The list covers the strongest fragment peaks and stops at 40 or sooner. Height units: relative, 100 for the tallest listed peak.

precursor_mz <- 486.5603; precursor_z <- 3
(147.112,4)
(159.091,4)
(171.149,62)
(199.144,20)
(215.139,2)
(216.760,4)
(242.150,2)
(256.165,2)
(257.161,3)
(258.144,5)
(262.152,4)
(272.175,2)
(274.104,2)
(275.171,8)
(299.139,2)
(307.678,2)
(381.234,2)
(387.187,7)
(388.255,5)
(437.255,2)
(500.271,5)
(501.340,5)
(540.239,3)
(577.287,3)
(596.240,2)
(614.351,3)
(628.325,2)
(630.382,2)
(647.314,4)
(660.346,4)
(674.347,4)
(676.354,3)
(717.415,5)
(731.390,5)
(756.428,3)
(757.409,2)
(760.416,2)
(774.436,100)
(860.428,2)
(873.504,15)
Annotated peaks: 147.112 is y1; 577.287 is y5; 676.354 is y6; 596.240 is b6; 159.091 is immonium W
Candidate: HSAEGNWVEEATK - probable
Mass error: +0.5 ppm | Cleavages seen: 4 of 12 | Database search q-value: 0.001 | Protein: Dynein axonemal light chain 1 (DNAL1, Q2KID4) | Stretches of unproven order: H1-N6, E9-T12
Probably co-isolated: VVGSELIQK (2+, m/z 486.79): 199.144 is b2; 256.165 is b3; 275.171 is y2; 388.255 is y3; 501.340 is y4; 630.382 is y5; 717.415 is y6; 774.436 is y7; 873.504 is y8

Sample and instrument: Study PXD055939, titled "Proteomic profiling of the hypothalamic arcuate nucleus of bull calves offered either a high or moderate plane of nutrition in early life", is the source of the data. The sample was taken from Bos taurus. Recorded for this sample: material: hypothalamic arcuate nucleus. Proteolysis was carried out with trypsin. Spectra were recorded on Q Exactive HF using HCD fragmentation.